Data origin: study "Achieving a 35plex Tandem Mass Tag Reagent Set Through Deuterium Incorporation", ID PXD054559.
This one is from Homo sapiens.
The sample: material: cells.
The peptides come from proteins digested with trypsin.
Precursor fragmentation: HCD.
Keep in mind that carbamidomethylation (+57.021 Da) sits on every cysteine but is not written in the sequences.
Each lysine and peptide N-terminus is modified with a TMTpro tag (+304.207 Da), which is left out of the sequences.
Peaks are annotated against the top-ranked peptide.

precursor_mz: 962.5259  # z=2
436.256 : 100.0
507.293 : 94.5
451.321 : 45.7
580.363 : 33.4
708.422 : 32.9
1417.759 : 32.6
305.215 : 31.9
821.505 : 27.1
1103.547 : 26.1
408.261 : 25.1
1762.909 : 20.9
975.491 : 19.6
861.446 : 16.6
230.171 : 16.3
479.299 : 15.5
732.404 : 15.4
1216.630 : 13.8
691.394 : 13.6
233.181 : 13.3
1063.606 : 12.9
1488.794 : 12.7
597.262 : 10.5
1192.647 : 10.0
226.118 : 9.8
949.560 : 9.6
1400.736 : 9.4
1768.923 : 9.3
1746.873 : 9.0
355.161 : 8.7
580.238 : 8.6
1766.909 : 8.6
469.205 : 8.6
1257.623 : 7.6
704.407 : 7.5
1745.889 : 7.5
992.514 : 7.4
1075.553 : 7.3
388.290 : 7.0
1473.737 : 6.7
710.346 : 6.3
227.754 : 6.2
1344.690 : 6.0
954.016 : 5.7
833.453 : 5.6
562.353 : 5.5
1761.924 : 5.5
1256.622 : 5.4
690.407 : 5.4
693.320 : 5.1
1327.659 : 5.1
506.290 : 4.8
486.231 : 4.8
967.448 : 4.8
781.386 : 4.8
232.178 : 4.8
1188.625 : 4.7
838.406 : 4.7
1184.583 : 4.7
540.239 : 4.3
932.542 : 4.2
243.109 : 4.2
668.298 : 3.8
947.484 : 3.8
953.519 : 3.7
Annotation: 451.321 -> y1 +K, 580.363 -> y2 +E, 708.422 -> y3 +Q, 821.505 -> y4 +L, 949.560 -> y5 +Q, 1063.606 -> y6 +N, 1192.647 -> y7 +E, 1417.759 -> y9 +PQ, 1488.794 -> y10 +A, 436.256 -> b1 +M, 507.293 -> b2 +A, 732.404 -> b4 +PQ, 861.446 -> b5 +E, 975.491 -> b6 +N, 1103.547 -> b7 +Q, 1216.630 -> b8 +L, 1344.690 -> b9 +Q, 1473.737 -> b10 +E, 562.353 -> y2-H2O, 690.407 -> y3-H2O, 691.394 -> y3-NH3, 932.542 -> y5-NH3, 1400.736 -> y9-NH3, 1327.659 -> b9-NH3, 408.261 -> a1, 479.299 -> a2, 704.407 -> a4, 833.453 -> a5, 1075.553 -> a7, 953.519 -> parent-H2O²⁺, 954.016 -> parent-NH3²⁺, 226.118 -> internal-PQ, 243.109 -> internal-NQ, 355.161 -> internal-PQE, 469.205 -> internal-PQEN, 597.262 -> internal-PQENQ, 710.346 -> internal-PQENQL, 305.215 -> intact tag
Candidates:
1. MAPQENQLQEK, probability 99%
Calculated monoisotopic mass: 1923.0381 Da | Precursor mass error: -0.4 ppm | Explained intensity: 79% | Cleavages seen: 9 of 10 | Observed mass: 1923.037 Da | Residues whose order the peaks leave open: P3-Q4